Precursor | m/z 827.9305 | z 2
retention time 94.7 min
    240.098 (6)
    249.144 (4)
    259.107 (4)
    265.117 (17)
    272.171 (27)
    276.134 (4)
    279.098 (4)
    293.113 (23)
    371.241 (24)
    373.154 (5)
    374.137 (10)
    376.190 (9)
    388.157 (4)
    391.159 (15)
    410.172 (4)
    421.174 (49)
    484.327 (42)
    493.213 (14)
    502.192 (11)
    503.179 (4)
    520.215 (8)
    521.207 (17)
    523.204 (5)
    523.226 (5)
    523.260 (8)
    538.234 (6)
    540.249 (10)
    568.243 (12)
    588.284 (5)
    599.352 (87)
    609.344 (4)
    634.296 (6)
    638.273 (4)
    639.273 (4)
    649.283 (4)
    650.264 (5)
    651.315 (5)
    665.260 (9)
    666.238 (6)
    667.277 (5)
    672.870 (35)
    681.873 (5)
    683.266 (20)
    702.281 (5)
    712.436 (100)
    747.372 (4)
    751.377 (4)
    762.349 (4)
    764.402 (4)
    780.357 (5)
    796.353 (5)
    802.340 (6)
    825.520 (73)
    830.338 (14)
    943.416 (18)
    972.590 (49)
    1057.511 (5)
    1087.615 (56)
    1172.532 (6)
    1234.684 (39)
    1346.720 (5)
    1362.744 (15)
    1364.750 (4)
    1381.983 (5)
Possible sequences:
- YEQFDFLIDIVPR [99%]
Modified residues: none
Elemental formula: C79H115N17O22
Matched intensity: 79%
Bond coverage: 10 of 12
Observed mass: 1653.846 Da
Annotated peaks:
    240.098 (6) (unknown)
    249.144 (4) (unknown)
    259.107 (4) (unknown)
    265.117 (17) (a2)
    272.171 (27) (y2)
    276.134 (4) (internal QF)
    279.098 (4) (unknown)
    293.113 (23) (b2)
    371.241 (24) (y3)
    373.154 (5) (unknown)
    374.137 (10) (unknown)
    376.190 (9) (internal DFL)
    388.157 (4) (unknown)
    391.159 (15) (internal QFD)
    410.172 (4) (internal FDF)
    421.174 (49) (b3)
    484.327 (42) (y4)
    493.213 (14) (unknown)
    502.192 (11) (unknown)
    503.179 (4) (unknown)
    520.215 (8) (unknown)
    521.207 (17) (unknown)
    523.204 (5) (unknown)
    523.226 (5) (unknown)
    523.260 (8) (unknown)
    538.234 (6) (internal QFDF)
    540.249 (10) (a4)
    568.243 (12) (b4)
    588.284 (5) (unknown)
    599.352 (87) (y5)
    609.344 (4) (unknown)
    634.296 (6) (unknown)
    638.273 (4) (unknown)
    639.273 (4) (unknown)
    649.283 (4) (unknown)
    650.264 (5) (unknown)
    651.315 (5) (unknown)
    665.260 (9) (b5-H2O)
    666.238 (6) (b5-NH3)
    667.277 (5) (unknown)
    672.870 (35) (y11-H2O^2+)
    681.873 (5) (y11^2+)
    683.266 (20) (b5)
    702.281 (5) (unknown)
    712.436 (100) (y6)
    747.372 (4) (unknown)
    751.377 (4) (unknown)
    762.349 (4) (unknown)
    764.402 (4) (unknown)
    780.357 (5) (unknown)
    796.353 (5) (unknown)
    802.340 (6) (a6)
    825.520 (73) (y7)
    830.338 (14) (b6)
    943.416 (18) (b7)
    972.590 (49) (y8)
    1057.511 (5) (unknown)
    1087.615 (56) (y9)
    1172.532 (6) (unknown)
    1234.684 (39) (y10)
    1346.720 (5) (unknown)
    1362.744 (15) (y11)
    1364.750 (4) (unknown)
    1381.983 (5) (unknown)

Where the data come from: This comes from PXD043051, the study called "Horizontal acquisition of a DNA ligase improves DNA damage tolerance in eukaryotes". The sample was sourced from Adineta vaga. The sample: material: whole animal soluble protein extract. Digestion protease: trypsin. The mass spectrometer used for acquisition was timsTOF Pro.